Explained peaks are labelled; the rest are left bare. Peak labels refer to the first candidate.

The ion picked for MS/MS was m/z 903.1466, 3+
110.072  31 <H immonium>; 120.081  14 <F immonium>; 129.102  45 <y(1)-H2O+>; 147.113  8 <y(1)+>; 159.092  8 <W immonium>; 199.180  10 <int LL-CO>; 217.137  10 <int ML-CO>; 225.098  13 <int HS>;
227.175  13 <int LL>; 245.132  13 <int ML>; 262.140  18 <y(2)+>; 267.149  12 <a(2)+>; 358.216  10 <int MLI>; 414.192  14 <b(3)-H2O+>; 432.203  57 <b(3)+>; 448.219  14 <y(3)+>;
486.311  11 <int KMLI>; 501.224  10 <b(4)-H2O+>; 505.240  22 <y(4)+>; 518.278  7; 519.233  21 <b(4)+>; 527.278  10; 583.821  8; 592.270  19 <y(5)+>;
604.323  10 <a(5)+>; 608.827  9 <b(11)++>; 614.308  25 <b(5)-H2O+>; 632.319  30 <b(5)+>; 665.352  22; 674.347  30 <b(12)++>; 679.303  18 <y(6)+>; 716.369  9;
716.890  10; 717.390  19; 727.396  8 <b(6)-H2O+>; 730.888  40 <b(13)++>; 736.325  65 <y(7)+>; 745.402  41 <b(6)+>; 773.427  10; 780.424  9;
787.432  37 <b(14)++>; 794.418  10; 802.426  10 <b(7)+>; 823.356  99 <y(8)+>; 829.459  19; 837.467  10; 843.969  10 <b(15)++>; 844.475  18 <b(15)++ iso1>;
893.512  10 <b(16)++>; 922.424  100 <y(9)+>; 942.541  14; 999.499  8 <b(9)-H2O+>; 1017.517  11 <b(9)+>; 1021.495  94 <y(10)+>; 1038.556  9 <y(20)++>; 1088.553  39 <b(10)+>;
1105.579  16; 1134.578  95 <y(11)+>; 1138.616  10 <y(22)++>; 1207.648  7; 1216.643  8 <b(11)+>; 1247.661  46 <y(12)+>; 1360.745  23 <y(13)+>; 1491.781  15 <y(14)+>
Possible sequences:
1. FFHSLLGTNAKMLIIVVSGSSGWDK - firm, 99%
Mods: none
Theoretical neutral mass: 2706.4203 Da
Share of listed intensity explained: 88%
Cleavages seen: 21 of 24
Protein's organism: Homo sapiens
Order not shown by the fragments: F1-H3, T8-N9

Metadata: The sample was taken from Homo sapiens. enzyme=trypsin. Ions fragmented via HCD.